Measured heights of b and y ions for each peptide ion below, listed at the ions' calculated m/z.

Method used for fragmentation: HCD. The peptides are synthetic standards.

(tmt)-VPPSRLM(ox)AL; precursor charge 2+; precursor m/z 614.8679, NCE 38
132.10 20 y1
203.14 30 y2
329.24 999 b1
350.17 10 y3
383.74 70 b5^2+
426.29 160 b2
450.75 50 y8^2+
513.80 20 b7^2+
523.34 20 b3
549.32 20 b8^2+
610.38 20 b4
706.39 10 y6
803.44 30 y7
900.50 340 y8

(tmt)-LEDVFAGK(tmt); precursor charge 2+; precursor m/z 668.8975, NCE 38
343.25 390 b1
376.28 210 y1
433.30 440 y2
472.30 270 b2
504.33 370 y3
587.32 999 b3
651.40 370 y4
686.39 290 b4
750.47 320 y5
833.46 190 b5
865.50 120 y6
904.50 130 b6
961.52 40 b7
994.54 140 y7

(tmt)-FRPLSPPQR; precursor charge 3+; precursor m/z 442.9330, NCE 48
175.12 999 y1
200.62 31 y3^2+
249.15 61 y4^2+
267.17 184 b2^2+
303.18 71 y2
315.70 112 b3^2+
372.24 326 b4^2+
377.24 418 b1
400.23 510 y3
415.76 744 b5^2+
464.28 20 b6^2+
497.28 418 y4
533.34 31 b2
584.32 204 y5
630.39 31 b3
697.40 51 y6
743.48 10 b4
794.45 143 y7

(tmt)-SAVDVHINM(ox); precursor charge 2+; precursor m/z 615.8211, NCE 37
166.05 40 y1
280.10 90 y2
317.20 20 b1
388.24 40 b2
393.18 20 y3
419.73 400 b6^2+
476.28 50 b7^2+
487.31 60 b3
530.24 20 y4
533.30 50 b8^2+
602.33 949 b4
629.31 20 y5
701.40 999 b5
838.46 150 b6
951.55 10 b7

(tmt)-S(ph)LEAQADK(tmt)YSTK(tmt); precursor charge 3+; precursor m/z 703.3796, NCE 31
376.28 220 y1
397.17 180 b1
477.32 130 y2
542.84 999 y5^2+
564.36 230 y3
600.36 130 y6^2+
635.87 150 y7^2+
639.30 90 b3
699.90 110 y8^2+
710.33 40 b4
727.42 180 y4
735.42 230 y9^2+
799.94 130 y10^2+
838.39 20 b5
856.49 170 y11^2+
1024.45 50 b7
1270.74 30 y7

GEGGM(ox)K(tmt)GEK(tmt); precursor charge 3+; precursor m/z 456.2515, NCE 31
187.07 280 b2
244.09 60 b3
301.11 40 b4
376.28 609 y1
403.21 30 b6^2+
460.30 999 y4^2+
496.24 20 b8^2+
505.32 270 y2
533.82 180 y5^2+
562.34 969 y3
590.84 799 y7^2+

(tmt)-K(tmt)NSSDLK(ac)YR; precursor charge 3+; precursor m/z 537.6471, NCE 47
175.12 480 y1
294.22 40 b1^2+
338.18 100 y2
351.24 30 b2^2+
394.76 40 b3^2+
438.27 60 b4^2+
495.78 999 b5^2+
508.29 80 y3
552.33 100 b6^2+
621.37 490 y4
637.38 30 b7^2+
736.40 70 y5
823.43 60 y6
910.46 70 y7
990.56 100 b5
1024.51 90 y8